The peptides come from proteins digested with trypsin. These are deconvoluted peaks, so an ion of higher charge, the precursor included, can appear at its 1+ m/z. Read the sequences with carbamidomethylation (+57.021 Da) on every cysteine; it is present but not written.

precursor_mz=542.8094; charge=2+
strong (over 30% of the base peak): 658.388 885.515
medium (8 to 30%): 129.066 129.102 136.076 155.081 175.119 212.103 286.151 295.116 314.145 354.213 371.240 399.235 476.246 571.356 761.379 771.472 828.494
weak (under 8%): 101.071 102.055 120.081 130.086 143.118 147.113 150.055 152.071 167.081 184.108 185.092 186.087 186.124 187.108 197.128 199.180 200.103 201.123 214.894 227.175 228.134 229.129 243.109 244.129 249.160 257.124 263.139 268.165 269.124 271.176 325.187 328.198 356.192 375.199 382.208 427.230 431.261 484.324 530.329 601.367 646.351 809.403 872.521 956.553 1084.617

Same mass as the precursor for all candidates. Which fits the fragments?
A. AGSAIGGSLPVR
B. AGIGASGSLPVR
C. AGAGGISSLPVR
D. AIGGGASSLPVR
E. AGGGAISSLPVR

AGAGGISSLPVR (C).

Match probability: 0.99
Explained peaks:
- y6, 658.388
- y9, 885.515
- y8, 828.494
- y5, 571.356
- y7, 771.472
- y3, 371.240
- b2, 129.066
- a6, 399.235
- y1, 175.119
- b5, 314.145
- y3-NH3, 354.213
- a5, 286.151
- b3, 200.103
- internal PV, 197.128
- y4, 484.324
- internal GAGG, 243.109
- internal GAG, 186.087
- a2, 101.071
- b4, 257.124
- b6, 427.230
- y10, 956.553
- internal GGI, 228.134
- precursor, 1084.617
- a4, 229.129
- internal IS, 201.123